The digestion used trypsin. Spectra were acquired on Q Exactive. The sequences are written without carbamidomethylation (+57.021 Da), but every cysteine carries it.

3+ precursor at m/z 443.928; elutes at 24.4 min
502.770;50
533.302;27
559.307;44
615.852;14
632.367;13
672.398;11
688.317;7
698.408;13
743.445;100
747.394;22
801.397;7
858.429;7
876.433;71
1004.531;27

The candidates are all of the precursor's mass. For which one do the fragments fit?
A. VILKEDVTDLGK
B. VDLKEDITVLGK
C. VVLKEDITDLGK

Chosen: A (VILKEDVTDLGK).

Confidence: 0.99
Assigned peaks: 502.770 (y9++); 533.302 (y5); 559.307 (y10++); 615.852 (y11++); 632.367 (y6); 698.408 (b6); 747.394 (y7); 858.429 (y8-H2O); 876.433 (y8); 1004.531 (y9)